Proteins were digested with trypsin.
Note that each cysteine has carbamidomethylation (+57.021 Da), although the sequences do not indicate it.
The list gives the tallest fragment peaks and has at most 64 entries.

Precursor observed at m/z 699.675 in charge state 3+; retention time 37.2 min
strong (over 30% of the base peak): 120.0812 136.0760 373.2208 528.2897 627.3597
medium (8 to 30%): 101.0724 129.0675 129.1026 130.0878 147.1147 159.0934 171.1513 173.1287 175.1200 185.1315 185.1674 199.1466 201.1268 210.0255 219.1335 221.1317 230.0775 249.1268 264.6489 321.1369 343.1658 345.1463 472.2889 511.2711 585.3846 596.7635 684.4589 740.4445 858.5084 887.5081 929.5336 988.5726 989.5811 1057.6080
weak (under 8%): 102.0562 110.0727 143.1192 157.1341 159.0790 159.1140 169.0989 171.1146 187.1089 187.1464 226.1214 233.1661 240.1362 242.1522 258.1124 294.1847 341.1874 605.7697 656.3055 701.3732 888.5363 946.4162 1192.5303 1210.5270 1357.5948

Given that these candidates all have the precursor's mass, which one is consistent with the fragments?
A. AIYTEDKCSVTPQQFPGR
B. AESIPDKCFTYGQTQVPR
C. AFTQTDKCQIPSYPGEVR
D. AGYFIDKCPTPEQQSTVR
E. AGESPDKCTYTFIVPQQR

AGESPDKCTYTFIVPQQR, labeled E. Matches among the b and y ions: 2 for A, 1 for B, 1 for C, 2 for D and 13 for E.

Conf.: confident, 99%
Fragment ions:
ion	m/z
y4	528.29
Imm-F	120.08
y5	627.36
Imm-Y	136.08
y6	740.44
y4 2+	264.65
y1	175.12
y7	887.51
b4	345.15
b11-H2O 2+	596.76
TF-CO internal	221.13
b2	129.07
b7 2+	343.17
y4-NH3	511.27
y8 iso1	989.58
y8	988.57
a2	101.07
TF internal	249.13
b9	946.42
b3	258.11
PQ internal	226.12
b11-H2O	1192.53
PDK internal	341.19
b12	1357.59
b11	1210.53
b11 2+	605.77
Imm-E	102.06